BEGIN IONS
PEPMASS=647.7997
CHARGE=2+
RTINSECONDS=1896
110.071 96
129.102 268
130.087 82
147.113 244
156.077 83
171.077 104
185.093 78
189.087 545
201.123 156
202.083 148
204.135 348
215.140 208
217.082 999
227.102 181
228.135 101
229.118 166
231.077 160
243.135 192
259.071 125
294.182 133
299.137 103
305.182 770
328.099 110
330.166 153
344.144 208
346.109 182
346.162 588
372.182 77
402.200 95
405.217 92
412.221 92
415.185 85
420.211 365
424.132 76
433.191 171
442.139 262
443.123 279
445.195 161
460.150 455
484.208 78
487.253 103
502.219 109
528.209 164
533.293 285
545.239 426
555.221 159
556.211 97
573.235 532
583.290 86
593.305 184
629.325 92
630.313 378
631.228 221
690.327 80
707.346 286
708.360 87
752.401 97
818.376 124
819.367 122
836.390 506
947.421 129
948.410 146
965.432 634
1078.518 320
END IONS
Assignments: 147.113: y1 +K | 294.182: y2 +F | 593.305: y5 +GNQ | 707.346: y6 +N | 836.390: y7 +E | 965.432: y8 +E | 1078.518: y9 +I | 217.082: b2 +SE | 330.166: b3 +I | 129.102: y1-18 | 130.087: y1-17 | 405.217: y3-17 | 690.327: y6-17 | 818.376: y7-18 | 819.367: y7-17 | 947.421: y8-18 | 948.410: y8-17 | 189.087: a2
Sequence: SEIEENGNQFK
Confidence in the match: 0.99
Lower-ranked matches: n/a
Chemical formula: C54H83N15O22 | Intensity explained: 36% | Backbone bonds with an ion: 7 of 10 | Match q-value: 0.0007 | Protein: Fatty acid binding protein 1-B.1 (fabp1b.1, Q4VBT1) | Position in protein: 39-49 | Taxon: Danio rerio | Observed mass: 1293.585 Da | Cleavage: one end was not made by the enzyme

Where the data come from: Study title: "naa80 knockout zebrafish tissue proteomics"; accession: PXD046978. The biological source of the sample is Danio rerio. Sample details: material: gut; genotype: wild type. Cleavage enzyme: trypsin. The spectra come from Orbitrap Exploris 480, and fragmentation was by HCD.